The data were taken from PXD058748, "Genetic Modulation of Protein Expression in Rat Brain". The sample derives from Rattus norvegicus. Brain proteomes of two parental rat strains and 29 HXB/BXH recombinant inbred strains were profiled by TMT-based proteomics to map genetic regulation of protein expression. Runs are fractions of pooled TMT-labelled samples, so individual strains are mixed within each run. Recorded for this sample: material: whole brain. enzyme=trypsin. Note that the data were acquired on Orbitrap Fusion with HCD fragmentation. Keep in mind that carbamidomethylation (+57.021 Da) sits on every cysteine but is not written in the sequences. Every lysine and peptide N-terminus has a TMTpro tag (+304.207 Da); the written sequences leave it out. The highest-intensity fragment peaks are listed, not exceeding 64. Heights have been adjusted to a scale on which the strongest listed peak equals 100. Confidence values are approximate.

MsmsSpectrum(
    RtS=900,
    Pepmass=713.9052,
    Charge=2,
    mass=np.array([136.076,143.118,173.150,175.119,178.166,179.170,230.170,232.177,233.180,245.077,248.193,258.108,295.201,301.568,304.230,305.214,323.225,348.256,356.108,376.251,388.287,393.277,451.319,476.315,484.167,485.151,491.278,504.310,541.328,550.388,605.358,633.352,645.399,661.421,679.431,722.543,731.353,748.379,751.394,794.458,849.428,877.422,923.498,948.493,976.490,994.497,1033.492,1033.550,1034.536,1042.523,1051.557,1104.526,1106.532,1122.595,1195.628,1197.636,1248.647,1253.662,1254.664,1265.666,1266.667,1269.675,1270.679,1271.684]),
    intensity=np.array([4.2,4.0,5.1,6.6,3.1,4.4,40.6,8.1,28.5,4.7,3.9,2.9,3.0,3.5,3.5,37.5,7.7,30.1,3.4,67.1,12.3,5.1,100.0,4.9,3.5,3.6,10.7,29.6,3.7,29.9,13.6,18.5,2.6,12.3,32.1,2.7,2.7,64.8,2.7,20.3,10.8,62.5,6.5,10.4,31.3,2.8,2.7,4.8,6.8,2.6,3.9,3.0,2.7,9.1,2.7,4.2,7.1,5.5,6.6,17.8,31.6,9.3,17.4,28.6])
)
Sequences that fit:
#1 AQEDEVK | near certain
Elemental formula: C49[13C]14H105N11[15N]4O21 | Calculated mass: 1425.7961 Da | Backbone bonds with an ion: 6 of 6 | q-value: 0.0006 | Organism: Rattus norvegicus | Precursor neutral mass: 1425.796 Da | Order taken from the database: none
Peak identities:
451.319	y1
550.388	y2
679.431	y3
794.458	y4
923.498	y5
1051.557	y6
376.251	b1
504.310	b2
633.352	b3
748.379	b4
877.422	b5
976.490	b6
661.421	y3-H2O
1033.550	y6-H2O
1034.536	y6-NH3
731.353	b4-NH3
348.256	a1
476.315	a2
605.358	a3
849.428	a5
948.493	a6
245.077	internal ED
258.108	internal QE
305.214	cleaved tag